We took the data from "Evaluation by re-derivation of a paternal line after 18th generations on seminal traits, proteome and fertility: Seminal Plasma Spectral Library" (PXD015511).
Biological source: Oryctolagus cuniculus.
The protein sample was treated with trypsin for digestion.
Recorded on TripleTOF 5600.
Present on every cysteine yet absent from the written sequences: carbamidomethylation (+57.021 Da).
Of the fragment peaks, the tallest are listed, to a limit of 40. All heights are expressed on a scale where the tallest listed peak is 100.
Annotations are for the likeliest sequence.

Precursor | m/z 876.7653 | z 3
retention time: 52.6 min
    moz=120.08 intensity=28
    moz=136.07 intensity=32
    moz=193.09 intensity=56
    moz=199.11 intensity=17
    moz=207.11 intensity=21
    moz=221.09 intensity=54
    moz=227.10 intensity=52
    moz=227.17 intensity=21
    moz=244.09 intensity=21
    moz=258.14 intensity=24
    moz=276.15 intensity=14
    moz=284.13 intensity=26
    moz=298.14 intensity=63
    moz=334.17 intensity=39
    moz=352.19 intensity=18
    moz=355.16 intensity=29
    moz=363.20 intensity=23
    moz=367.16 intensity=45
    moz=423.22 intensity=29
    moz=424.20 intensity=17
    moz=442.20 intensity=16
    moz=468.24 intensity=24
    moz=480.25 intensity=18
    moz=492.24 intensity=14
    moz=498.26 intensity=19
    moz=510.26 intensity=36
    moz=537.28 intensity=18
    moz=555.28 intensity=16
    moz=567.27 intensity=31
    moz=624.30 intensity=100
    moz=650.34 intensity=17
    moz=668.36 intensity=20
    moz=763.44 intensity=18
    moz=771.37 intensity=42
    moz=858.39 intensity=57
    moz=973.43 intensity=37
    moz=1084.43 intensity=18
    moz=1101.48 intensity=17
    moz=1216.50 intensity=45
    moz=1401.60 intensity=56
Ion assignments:
  276.15 y(2)
  423.22 y(3)
  510.26 y(4)
  567.27 y(5)
  624.30 y(6)
  771.37 y(7)
  858.39 y(8)
  973.43 y(9)
  1101.48 y(10)
  1216.50 y(11)
  1401.60 y(13)
  221.09 b(2)
  334.17 b(3)
  258.14 y(2)-18
  492.24 y(4)-18
  1084.43 y(10)-17
  193.09 a(2)
  227.10 internal-PE
  227.17 internal-IL
  244.09 internal-QD
  298.14 internal-PEA
  355.16 internal-GPEA
  498.26 internal-PEASI
  120.08 imm(F)
  136.07 imm(Y)
Putative peptide: GYILGPEASIILGQDQDSFGGSFEK
Match probability: 99%
Modified residues: none
Molecular formula: C118H178N28O40
Precursor mass error: -0.5 ppm
Intensity explained: 75%
Cleavages seen: 13 of 24
Species: Oryctolagus cuniculus
Observed mass: 2627.274 Da